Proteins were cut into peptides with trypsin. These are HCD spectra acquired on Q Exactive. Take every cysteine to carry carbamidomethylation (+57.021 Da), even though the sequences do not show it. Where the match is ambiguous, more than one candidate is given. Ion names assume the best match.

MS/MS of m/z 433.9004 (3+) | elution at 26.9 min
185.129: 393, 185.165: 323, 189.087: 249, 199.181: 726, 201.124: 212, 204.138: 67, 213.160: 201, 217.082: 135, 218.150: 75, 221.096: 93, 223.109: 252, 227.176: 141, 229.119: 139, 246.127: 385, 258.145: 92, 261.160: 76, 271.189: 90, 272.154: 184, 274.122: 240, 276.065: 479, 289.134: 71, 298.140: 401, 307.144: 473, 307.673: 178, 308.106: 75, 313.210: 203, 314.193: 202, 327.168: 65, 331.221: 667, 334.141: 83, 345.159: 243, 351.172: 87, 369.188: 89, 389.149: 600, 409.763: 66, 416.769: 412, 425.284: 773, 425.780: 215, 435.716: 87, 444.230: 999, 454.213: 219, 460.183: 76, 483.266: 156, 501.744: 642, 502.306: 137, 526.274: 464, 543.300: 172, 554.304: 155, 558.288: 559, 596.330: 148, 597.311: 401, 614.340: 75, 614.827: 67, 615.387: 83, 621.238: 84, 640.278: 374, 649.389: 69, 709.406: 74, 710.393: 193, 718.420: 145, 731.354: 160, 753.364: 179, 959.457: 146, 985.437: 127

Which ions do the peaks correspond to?
331.221 = y2, 543.300 = y4, 272.154 = y4(2+), 614.340 = y5, 307.673 = y5(2+), 444.230 = y7(2+), 501.744 = y8(2+), 558.288 = y9(2+), 614.827 = y10(2+), 185.129 = b2, 313.210 = y2-H2O, 314.193 = y2-NH3, 526.274 = y4-NH3, 596.330 = y5-H2O, 597.311 = y5-NH3, 709.406 = y6-H2O, 710.393 = y6-NH3, 435.716 = y7-NH3(2+), 345.159 = CLA internal, 369.188 = PDR internal, 389.149 = IDC internal

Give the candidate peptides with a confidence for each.
ALIDCLAPDRR
How sure: 99%
Not ruled out: none

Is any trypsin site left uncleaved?
1 found, after R10.